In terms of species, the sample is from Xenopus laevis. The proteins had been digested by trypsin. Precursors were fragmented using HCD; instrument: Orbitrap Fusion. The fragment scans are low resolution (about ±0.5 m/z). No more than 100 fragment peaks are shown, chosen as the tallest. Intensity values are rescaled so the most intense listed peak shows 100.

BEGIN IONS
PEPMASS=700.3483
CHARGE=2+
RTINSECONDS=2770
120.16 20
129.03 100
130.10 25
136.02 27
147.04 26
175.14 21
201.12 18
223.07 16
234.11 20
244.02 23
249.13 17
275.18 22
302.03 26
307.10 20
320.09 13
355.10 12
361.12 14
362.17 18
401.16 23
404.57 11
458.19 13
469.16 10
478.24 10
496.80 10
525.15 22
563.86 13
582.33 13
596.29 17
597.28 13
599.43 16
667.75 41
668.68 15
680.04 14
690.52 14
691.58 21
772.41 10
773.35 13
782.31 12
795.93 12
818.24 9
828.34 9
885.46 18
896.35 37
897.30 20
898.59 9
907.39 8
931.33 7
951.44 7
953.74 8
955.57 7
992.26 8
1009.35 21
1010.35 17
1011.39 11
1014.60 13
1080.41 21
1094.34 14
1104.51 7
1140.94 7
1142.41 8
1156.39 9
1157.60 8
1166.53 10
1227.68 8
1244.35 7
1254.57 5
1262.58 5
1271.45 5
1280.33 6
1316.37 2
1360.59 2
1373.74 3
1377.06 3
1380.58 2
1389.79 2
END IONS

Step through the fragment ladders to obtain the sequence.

Precursor neutral mass is 1398.682 Da (m/z 700.3483, charge state 2+).

The y-ion series, read from the C-terminus, with a start of 19.018 (water plus a proton):
y1 147.04: +128.02 = K/Q
y2 234.11: +87.07 = S
y3 362.17: +128.06 = K/Q
y4 525.15: +162.98 = Y
y5 596.29: +71.14 = A
y ion 896.35: +300.06 = a mass that would fit H + Y, or N + W
y ion 1009.35: +113.00 = L/I
y ion 1080.41: +71.06 = A
y ion 1227.68: +147.27 = F
Beyond the last y ion, up to the whole peptide (MH+): 172.01 = a mass that would fit A + T, or D + G

The b series goes from the N-terminus, and its starting value is a proton (1.007):
b ion 320.09: +319.08 = a mass that would fit R + Y
b ion 1166.53: +846.44 = a stretch of undetermined residues
Last b -> MH+ - H2O (whole peptide): 215.15 = a mass that would fit K/Q + S, or N + T

These steps get as far as [gap 172.01]FAL[gap 300.06]AY(K/Q)S(K/Q), leaving the gaps open. Read L as L or I.

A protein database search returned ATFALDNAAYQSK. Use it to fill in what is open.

Gap 172.01 -> AT (172.085)
Gap 300.06 -> DNA (300.107)
Its calculated mass is 1398.678 Da, and the precursor gives 1398.682.

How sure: 0.98
Peak labels: 120.16 = Imm-F, 129.03 = y1-18, 136.02 = Imm-Y, 147.04 = y1, 234.11 = y2, 302.03 = b3-18, 320.09 = b3, 362.17 = y3, 525.15 = y4, 596.29 = y5, 691.58 = precursor-18^2, 896.35 = y8, 897.30 = y8 iso1, 1009.35 = y9, 1010.35 = y9 iso1, 1080.41 = y10, 1166.53 = b11, 1227.68 = y11